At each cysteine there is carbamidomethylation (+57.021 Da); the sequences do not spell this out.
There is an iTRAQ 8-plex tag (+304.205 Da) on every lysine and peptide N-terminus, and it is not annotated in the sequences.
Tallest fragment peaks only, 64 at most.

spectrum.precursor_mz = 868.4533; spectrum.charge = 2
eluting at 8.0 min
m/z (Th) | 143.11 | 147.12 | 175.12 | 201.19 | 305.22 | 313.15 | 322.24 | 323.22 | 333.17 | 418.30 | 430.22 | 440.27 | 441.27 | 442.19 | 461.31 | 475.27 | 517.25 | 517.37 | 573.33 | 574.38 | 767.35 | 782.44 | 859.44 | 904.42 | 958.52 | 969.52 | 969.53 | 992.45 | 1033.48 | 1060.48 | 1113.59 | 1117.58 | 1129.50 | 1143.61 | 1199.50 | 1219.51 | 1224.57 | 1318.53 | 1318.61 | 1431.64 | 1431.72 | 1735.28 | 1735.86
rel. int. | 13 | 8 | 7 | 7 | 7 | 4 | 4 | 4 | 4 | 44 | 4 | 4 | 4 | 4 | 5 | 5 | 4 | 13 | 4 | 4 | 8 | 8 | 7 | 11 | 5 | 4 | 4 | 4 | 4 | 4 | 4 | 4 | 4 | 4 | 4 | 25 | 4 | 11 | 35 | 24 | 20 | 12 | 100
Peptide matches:
1. IVGEEHYETAQR (confidence 99%)
PTMs: only the fixed ones | Chemical formula: C68[13C]7H118N21[15N]O25 | Calculated mass: 1734.8844 Da | Mass error: +4.4 ppm | Intensity explained: 33% | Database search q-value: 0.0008
Peak annotations: 175.12 y1; 475.27 y4; 767.35 y6; 904.42 y7; 1033.48 y8; 1318.61 y11; 418.30 b1; 517.37 b2; 574.38 b3; 969.53 b6; 859.44 precursor-H2O 2+; 305.22 whole tag

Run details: The origin of the sample is Arachis hypogaea. Experimental condition: run type: fraction series; material: shell; extract: high-pH reversed-phase peptide fraction; itraq channels: mixed treatment conditions. Protein cleavage by trypsin. Measurements were performed with TripleTOF 5600 as the instrument.